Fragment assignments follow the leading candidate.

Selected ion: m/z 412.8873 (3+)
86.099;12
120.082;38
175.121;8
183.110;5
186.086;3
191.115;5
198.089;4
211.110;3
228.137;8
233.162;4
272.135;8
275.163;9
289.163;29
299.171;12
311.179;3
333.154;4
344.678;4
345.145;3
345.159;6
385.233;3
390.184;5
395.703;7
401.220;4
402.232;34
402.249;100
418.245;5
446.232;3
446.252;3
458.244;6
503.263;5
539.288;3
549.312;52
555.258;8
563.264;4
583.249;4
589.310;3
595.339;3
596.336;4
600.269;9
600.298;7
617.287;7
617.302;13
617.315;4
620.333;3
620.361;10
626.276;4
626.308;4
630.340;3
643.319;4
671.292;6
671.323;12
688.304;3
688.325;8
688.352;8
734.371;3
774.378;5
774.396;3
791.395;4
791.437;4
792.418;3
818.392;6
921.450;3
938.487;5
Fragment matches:
175.121  y1 +R
289.163  y2 +N
402.249  y3 +L
549.312  y4 +F
275.163  y4(2+)
620.361  y5 +A
938.487  y8 +FGN
228.137  b2 +LN
299.171  b3 +A
446.232  b4 +F
503.263  b5 +G
617.302  b6 +N
688.352  b7 +A
272.135  y2-NH3
774.396  y7-NH3
921.450  y8-NH3
211.110  b2-NH3
600.269  b6-NH3
671.323  b7-NH3
818.392  b8-NH3
418.245  a4
589.310  a6
186.086  internal-NA
86.099  immonium L/I
120.082  immonium F
Best candidate: LNAFGNAFLNR - 99%
Chemical formula: C56H85N17O15 | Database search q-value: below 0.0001 | Order not shown by the fragments: L1-N2

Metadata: Sampled organism(s): Homo sapiens. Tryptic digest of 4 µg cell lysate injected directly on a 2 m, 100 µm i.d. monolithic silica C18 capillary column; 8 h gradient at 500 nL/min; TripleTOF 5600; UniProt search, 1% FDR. Protease for the digest: trypsin. Spectra from TripleTOF 5600.